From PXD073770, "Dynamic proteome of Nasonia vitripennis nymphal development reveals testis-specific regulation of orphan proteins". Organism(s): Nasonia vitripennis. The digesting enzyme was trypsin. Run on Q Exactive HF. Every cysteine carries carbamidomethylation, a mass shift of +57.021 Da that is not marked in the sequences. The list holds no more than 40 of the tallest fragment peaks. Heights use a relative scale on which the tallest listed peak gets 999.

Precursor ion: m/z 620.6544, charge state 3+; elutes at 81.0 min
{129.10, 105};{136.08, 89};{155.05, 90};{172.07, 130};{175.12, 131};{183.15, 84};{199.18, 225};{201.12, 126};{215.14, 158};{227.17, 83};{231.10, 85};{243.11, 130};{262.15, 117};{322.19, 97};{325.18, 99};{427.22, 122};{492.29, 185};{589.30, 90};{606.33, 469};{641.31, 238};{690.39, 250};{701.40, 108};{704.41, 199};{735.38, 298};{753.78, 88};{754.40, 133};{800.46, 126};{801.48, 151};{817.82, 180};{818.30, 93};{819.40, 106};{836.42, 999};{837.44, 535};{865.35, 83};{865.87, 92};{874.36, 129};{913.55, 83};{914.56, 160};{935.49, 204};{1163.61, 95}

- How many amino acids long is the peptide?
  Number of residues: 17.

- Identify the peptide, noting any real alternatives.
  GNPTVEVDLVTENGLFR, near certain

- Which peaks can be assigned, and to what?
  [(175.12, "y1 +R"), (322.19, "y2 +F"), (492.29, "y4 +GL"), (606.33, "y5 +N"), (735.38, "y6 +E"), (836.42, "y7 +T"), (935.49, "y8 +V"), (1163.61, "y10 +DL"), (172.07, "b2 +GN"), (589.30, "y5-NH3"), (819.40, "y7-NH3"), (155.05, "b2-NH3"), (201.12, "internal-TV"), (231.10, "internal-TE"), (427.22, "internal-PTVE"), (641.31, "internal-PTVEVD")]

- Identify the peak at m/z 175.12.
  mz=175.12; ion=y1; description=the last residue (R), charge 1+